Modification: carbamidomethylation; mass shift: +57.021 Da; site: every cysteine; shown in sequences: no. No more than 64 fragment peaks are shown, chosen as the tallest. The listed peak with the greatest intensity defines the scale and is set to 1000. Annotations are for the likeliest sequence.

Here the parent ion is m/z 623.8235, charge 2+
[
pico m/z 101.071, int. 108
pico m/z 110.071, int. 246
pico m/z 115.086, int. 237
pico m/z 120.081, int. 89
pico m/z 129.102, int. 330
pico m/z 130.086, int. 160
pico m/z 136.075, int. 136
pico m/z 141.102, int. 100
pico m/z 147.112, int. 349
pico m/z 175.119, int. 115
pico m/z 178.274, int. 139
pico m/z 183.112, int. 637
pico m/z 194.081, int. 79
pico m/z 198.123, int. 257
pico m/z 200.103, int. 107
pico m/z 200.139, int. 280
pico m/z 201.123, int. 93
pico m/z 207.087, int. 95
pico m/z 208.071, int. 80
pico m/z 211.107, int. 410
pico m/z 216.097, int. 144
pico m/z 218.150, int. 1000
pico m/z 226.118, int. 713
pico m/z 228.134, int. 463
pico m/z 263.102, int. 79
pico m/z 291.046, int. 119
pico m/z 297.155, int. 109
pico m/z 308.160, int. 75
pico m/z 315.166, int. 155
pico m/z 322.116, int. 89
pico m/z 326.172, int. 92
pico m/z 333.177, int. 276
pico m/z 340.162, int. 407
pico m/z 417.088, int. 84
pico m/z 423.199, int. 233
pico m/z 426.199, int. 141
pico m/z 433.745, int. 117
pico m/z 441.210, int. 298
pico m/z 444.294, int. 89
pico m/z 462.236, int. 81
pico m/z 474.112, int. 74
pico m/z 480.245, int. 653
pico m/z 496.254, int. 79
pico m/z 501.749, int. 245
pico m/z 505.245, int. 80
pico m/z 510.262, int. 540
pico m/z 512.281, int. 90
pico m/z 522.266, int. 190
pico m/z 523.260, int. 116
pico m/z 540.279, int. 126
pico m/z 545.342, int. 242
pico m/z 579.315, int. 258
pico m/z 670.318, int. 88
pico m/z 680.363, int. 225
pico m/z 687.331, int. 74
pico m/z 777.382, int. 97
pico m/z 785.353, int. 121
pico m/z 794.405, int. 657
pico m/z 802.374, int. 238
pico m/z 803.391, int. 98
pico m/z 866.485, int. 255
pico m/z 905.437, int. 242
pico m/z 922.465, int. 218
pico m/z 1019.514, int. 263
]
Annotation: 101.071: imm(Q); 120.081: imm(F); 129.102: y1-H2O; 130.086: y1-NH3; 147.112: y1; 198.123: int(PQ-CO); 200.139: a2; 201.123: y2-NH3; 211.107: b2-NH3; 216.097: int(NT); 218.150: y2; 226.118: int(PQ); 228.134: b2; 263.102: int(FD); 308.160: b3-NH3; 315.166: y3-H2O; 333.177: y3; 340.162: int(NPQ); 441.210: int(PQNT); 462.236: y4-H2O; 480.245: y4; 501.749: y9-NH3(2+); 510.262: y9(2+); 540.279: int(PQNTV); 579.315: y5; 680.363: y6; 777.382: y7-NH3; 794.405: y7; 905.437: y8-NH3; 922.465: y8; 1019.514: y9
Rank 1: LNPQNTVFDAK
Estimated confidence: firm
Next best: none found
PTMs: none
Matched intensity: 66%
Cleavages seen: 9 of 10
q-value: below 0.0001
Species: Homo sapiens
Neutral mass: 1245.632 Da
Specificity: one end was not made by the enzyme
Order not shown by the fragments: L1-N2

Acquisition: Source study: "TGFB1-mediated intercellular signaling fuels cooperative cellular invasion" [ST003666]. Sampled organism(s): Homo sapiens. Sample details: material: conditioned medium; strain: leader subpopulation. Proteolytic enzyme: trypsin. The spectra come from Thermo Orbitrap Fusion Lumos Tribrid, and fragmentation was by HCD.